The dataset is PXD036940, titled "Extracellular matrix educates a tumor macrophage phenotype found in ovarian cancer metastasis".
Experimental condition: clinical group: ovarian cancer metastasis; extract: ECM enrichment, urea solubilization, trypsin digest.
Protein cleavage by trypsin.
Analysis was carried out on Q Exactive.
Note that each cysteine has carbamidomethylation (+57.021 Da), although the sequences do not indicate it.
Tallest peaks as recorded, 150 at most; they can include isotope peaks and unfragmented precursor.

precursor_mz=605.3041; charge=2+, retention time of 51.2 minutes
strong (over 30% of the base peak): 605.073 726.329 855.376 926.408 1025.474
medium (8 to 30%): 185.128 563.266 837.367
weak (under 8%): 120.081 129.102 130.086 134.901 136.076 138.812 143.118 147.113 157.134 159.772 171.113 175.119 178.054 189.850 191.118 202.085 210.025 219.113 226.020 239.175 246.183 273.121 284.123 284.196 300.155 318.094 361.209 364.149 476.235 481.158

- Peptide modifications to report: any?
  Yes: deamidation on Q5.

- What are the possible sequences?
  IAVAQ[Deamidated]YSDDVK
P(correct): 99%

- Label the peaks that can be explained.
  129.102,y1-18
130.086,y1-17
136.076,imm. Y
143.118,internal AV-28
147.113,y1
157.134,a2
171.113,internal AV
185.128,b2
246.183,y2
284.196,b3
300.155,internal VAQ[Deamidated]
318.094,internal SDD
361.209,y3
364.149,internal AQ[Deamidated]Y
476.235,y4
481.158,internal YSDD
563.266,y5
726.329,y6
837.367,y7-18
855.376,y7
926.408,y8
1025.474,y9

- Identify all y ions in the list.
  y1, y2, y3, y4, y5, y6, y7, y8 and y9.

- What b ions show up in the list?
  b2 and b3.